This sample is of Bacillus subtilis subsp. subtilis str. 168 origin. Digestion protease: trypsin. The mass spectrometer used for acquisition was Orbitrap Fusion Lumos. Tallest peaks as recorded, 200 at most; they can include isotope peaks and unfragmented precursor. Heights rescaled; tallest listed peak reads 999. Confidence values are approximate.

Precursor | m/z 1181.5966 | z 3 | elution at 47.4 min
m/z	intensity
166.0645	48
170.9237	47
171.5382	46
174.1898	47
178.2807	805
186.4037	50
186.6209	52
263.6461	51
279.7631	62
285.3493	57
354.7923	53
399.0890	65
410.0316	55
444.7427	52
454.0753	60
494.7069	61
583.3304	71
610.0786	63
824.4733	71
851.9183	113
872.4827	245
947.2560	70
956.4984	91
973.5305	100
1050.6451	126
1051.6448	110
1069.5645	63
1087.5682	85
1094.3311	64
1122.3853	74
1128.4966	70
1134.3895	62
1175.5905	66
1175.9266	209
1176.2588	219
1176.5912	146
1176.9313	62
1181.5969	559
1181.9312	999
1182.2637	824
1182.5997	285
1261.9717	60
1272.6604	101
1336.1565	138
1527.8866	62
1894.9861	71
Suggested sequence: ARQQVLQLLGSNETGSSAAGTNSNANTPTLDSLAR [90%]
Modifications: none
Formula: C144H244N48O56
Intensity explained: 68%
Bond coverage: 9 of 34
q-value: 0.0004
Order not fixed by the main ion series: A1-V5, L6-Q7, G10-A18, G20-S23, N24-A25, P28-R35
Fragment assignments:
583.3304 → b5
824.4733 → b7
851.9183 → y17(2+)
872.4827 → y8
956.4984 → b19(2+)
973.5305 → y9
1050.6451 → b9
1051.6448 → b9+i
1069.5645 → y10-H2O
1087.5682 → y10
1175.5905 → precursor-H2O(3+)
1175.9266 → precursor-NH3(3+)
1176.2588 → precursor-NH3(3+)+i
1176.5912 → precursor-NH3(3+)+2i
1176.9313 → precursor-NH3(3+)+3i
1181.5969 → precursor(3+)
1181.9312 → precursor(3+)+i
1182.2637 → precursor(3+)+2i
1182.5997 → precursor(3+)+3i
1272.6604 → y12
1336.1565 → b27(2+)